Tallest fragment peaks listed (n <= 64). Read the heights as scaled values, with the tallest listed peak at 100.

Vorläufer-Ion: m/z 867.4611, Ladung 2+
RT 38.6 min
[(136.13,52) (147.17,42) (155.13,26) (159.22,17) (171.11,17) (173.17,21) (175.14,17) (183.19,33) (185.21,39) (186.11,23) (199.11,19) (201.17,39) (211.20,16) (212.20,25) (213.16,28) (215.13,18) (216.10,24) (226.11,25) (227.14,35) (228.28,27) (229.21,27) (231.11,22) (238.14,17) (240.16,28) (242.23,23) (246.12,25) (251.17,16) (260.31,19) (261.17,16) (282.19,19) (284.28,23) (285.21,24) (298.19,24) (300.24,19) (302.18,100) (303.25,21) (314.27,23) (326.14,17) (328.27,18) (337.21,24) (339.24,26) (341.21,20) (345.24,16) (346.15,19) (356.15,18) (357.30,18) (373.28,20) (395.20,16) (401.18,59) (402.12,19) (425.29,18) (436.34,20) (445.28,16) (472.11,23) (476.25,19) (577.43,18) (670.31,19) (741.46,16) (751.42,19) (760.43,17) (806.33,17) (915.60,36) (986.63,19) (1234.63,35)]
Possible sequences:
* PGM[Oxidation]VVTFAPAGLTTEVK [very high, 98%]
Monoisotopic mass: 1732.9070 Da
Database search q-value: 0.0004
Stretches of unproven order: P1-G2, T6-F7, P9-L12, T14-E15
Labelled peaks: 147.17 is y1, 155.13 is b2, 246.12 is y2, 302.18 is b3, 357.30 is y3-H2O, 373.28 is a4, 401.18 is b4, 402.12 is b4+i, 476.25 is y4, 577.43 is y5, 915.60 is y9, 986.63 is y10, 1234.63 is y12

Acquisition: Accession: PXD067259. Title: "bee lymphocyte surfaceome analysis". Taxonomy: Apis mellifera. The sample: material: hemocytes; extract: cell-surface tryptic shaving peptides. For digestion, trypsin was used. The spectra come from Orbitrap Exploris 240, and fragmentation was by HCD. Low-resolution MS/MS; allow 0.5 m/z on fragment masses.